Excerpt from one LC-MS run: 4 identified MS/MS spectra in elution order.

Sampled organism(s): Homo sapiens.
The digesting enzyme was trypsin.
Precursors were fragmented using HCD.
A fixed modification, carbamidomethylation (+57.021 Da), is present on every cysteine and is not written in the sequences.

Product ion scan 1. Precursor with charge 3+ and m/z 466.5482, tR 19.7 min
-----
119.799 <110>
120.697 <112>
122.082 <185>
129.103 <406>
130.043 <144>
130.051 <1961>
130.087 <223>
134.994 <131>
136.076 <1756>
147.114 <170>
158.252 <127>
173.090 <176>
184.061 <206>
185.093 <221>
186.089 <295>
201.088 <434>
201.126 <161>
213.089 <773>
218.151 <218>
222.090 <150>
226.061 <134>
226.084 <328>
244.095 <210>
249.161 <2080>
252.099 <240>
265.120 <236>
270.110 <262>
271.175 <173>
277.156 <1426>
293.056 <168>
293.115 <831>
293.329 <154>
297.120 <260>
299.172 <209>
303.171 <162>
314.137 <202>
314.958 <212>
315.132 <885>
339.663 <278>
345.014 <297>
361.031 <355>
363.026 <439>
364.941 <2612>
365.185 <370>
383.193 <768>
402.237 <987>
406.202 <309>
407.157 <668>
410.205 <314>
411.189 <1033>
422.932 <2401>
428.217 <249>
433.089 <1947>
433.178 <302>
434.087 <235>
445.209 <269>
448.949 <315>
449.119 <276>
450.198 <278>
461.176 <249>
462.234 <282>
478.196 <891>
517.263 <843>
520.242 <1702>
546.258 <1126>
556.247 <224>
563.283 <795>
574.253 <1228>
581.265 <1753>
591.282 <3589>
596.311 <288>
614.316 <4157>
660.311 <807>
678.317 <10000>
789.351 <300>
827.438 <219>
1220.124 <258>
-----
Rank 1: LYENAEPDTM[Oxidation]AK, probability 0.99
PTMs: oxidation on M10
Formula: C59H92N14O23S
Protein: Sterile alpha motif domain-containing protein 15 (SAMD15, Q9P1V8)
Taxon: Homo sapiens
Residues the ladder does not order: L1-Y2, D8-T9
Matched peaks: {"147.114": "y1+ +K", "218.151": "y2+ +A", "365.185": "y3+ +M[Oxidation]", "581.265": "y5+ +DT", "678.317": "y6+ +P", "339.663": "y6++", "277.156": "b2+ +LY", "406.202": "b3+ +E", "520.242": "b4+ +N", "591.282": "b5+ +A", "129.103": "y1-H2O+", "130.087": "y1-NH3+", "201.126": "y2-NH3+", "402.237": "y4-CH4SO+", "517.263": "y5-CH4SO+", "614.316": "y6-CH4SO+", "660.311": "y6-H2O+", "789.351": "y7-H2O+", "574.253": "b5-NH3+", "249.161": "a2+", "563.283": "a5+", "185.093": "int PD-CO", "186.089": "int NA", "201.088": "int AE", "213.089": "int PD", "226.084": "int EN-H2O", "244.095": "int EN", "265.120": "int YE-CO", "293.115": "int YE", "297.120": "int ENA-H2O", "314.137": "int PDT", "315.132": "int ENA", "407.157": "int YEN", "461.176": "int PDTM[Oxidation]", "478.196": "int YENA", "136.076": "imm. Y"}

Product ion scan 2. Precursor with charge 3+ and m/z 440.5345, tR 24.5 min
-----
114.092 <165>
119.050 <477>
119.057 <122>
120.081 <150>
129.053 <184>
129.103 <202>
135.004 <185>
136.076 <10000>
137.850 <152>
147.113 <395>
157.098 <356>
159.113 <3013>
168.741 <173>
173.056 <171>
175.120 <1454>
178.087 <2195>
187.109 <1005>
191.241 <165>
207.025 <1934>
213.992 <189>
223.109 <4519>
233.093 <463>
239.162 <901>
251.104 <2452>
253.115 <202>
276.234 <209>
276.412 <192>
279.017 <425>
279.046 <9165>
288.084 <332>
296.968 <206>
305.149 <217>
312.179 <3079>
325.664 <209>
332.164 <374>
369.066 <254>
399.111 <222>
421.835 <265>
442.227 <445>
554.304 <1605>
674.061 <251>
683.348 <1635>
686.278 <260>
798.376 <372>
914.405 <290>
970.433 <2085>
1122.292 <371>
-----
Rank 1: YSVGN[Deamidated]DELEHR, probability 0.99
PTMs: deamidation on N5
Formula: C55H82N16O22
Protein: Sterile alpha motif domain-containing protein 15 (SAMD15, Q9P1V8)
Taxon: Homo sapiens
Residues the ladder does not order: Y1-S2, G4-N5, L8-E9
Matched peaks: {"175.120": "y1+ +R", "312.179": "y2+ +H", "554.304": "y4+ +LE", "683.348": "y5+ +E", "798.376": "y6+ +D", "970.433": "y8+ +GN[Deamidated]", "251.104": "b2+ +YS", "233.093": "b2-H2O+", "332.164": "b3-H2O+", "223.109": "a2+", "129.103": "int VG-CO", "157.098": "int VG", "159.113": "int SV-CO", "173.056": "int GN[Deamidated]", "187.109": "int SV", "288.084": "int GN[Deamidated]D", "136.076": "imm. Y"}

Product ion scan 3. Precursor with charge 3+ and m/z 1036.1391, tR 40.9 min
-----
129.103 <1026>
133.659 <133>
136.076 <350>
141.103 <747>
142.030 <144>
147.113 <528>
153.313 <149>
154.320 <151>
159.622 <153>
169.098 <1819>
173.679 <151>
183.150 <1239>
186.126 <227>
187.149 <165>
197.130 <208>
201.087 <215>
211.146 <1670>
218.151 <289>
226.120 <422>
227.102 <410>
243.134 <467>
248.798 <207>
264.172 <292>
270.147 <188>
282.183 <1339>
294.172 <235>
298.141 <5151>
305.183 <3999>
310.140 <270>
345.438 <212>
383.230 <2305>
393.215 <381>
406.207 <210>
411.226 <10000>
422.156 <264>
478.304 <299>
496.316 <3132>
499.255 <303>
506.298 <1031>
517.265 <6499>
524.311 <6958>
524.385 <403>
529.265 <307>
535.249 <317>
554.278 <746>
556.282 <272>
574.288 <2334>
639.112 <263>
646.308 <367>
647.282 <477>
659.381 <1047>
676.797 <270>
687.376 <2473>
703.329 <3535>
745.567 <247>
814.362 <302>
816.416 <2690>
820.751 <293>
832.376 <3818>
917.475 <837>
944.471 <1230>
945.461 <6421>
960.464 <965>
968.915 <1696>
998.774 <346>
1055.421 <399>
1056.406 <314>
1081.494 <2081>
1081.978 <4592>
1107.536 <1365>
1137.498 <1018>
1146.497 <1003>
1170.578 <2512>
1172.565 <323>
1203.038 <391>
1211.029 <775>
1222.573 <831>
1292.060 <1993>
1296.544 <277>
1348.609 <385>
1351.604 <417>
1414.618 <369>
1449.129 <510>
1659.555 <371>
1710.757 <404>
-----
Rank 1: LPAEIYQEPQ[Deamidated]PETEEEDFKEGEPDSAK, probability 0.85; alternatively LPAEIYQ[Deamidated]EPQPETEEEDFKEGEPDSAK, probability 0.10
Localization is not certain.
PTMs: deamidation on Q10
Formula: C135H200N30O54
Protein: Sterile alpha motif domain-containing protein 15 (SAMD15, Q9P1V8)
Taxon: Homo sapiens
Residues the ladder does not order: L1-P2, P9-Q10, P11-E12, T13-E15, P23-D24
Matched peaks for the first candidate: {"147.113": "y1+ +K", "218.151": "y2+ +A", "305.183": "y3+ +S", "517.265": "y5+ +PD", "646.308": "y6+ +E", "703.329": "y7+ +G", "832.376": "y8+ +E", "960.464": "y9+ +K", "1107.536": "y10+ +F", "554.278": "y10++", "1222.573": "y11+ +D", "1351.604": "y12+ +E", "1710.757": "y15+ +TEE", "968.915": "y17++ +PE", "1081.978": "y19++ +PQ[Deamidated]", "1146.497": "y20++ +E", "1292.060": "y22++ +YQ", "1348.609": "y23++ +I", "211.146": "b2+ +LP", "282.183": "b3+ +A", "411.226": "b4+ +E", "524.311": "b5+ +I", "687.376": "b6+ +Y", "944.471": "b8+ +QE", "1170.578": "b10+ +PQ[Deamidated]", "129.103": "y1-H2O+", "499.255": "y5-H2O+", "814.362": "y8-H2O+", "1137.498": "y20-H2O++", "264.172": "b3-H2O+", "393.215": "b4-H2O+", "506.298": "b5-H2O+", "183.150": "a2+", "383.230": "a4+", "496.316": "a5+", "659.381": "a6+", "141.103": "int PA-CO", "169.098": "int PA", "201.087": "int AE", "227.102": "int EP", "243.134": "int EI", "298.141": "int PAE", "574.288": "int PAEIY", "136.076": "imm. Y"}

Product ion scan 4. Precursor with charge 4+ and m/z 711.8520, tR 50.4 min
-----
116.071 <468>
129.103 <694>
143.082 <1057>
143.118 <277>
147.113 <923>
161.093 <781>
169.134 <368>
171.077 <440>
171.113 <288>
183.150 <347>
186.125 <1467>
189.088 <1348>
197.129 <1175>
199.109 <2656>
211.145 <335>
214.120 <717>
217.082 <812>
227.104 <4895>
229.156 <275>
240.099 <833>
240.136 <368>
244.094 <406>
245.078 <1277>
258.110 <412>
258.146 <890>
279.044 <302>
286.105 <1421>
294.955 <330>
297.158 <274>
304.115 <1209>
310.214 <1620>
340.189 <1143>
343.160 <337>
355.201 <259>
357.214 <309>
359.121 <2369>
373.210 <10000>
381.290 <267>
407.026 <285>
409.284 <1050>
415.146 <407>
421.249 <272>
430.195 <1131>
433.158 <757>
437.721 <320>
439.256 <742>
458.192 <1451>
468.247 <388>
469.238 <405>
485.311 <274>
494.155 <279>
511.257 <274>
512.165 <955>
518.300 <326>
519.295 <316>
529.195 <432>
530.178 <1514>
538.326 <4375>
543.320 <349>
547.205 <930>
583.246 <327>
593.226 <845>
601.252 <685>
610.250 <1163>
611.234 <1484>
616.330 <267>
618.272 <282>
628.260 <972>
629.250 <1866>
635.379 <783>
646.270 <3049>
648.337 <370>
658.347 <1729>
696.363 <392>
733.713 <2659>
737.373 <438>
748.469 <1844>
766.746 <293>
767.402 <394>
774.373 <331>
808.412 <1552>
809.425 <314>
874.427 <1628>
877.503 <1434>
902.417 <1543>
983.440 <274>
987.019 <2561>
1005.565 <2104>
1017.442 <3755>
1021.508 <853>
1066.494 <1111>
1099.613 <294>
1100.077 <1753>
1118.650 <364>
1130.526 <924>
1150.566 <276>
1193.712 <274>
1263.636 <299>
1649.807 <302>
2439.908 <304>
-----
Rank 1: STDENVPEPLEEIKLEFPEEESRK, probability 0.99
PTMs: none
Formula: C123H194N30O47
Protein: Sterile alpha motif domain-containing protein 15 (SAMD15, Q9P1V8)
Taxon: Homo sapiens
Residues the ladder does not order: S1-T2, P7-E8, P9-I13, P18-E19, E21-R23
Matched peaks: {"147.113": "y1+ +K", "519.295": "y4+ +ESR", "648.337": "y5+ +E", "874.427": "y7+ +PE", "437.721": "y7++", "1021.508": "y8+ +F", "511.257": "y8++", "1150.566": "y9+ +E", "1263.636": "y10+ +L", "696.363": "y11++ +K", "987.019": "y16++", "658.347": "y16+++", "1100.077": "y18++ +PE", "733.713": "y18+++", "766.746": "y19+++ +V", "189.088": "b2+ +ST", "304.115": "b3+ +D", "433.158": "b4+ +E", "547.205": "b5+ +N", "646.270": "b6+ +V", "129.103": "y1-H2O+", "808.412": "y13-H2O++", "171.077": "b2-H2O+", "286.105": "b3-H2O+", "415.146": "b4-H2O+", "529.195": "b5-H2O+", "530.178": "b5-NH3+", "628.260": "b6-H2O+", "629.250": "b6-NH3+", "161.093": "a2+", "618.272": "a6+", "340.189": "int EPL", "359.121": "int DEN", "458.192": "int DENV", "518.300": "int KLEF"}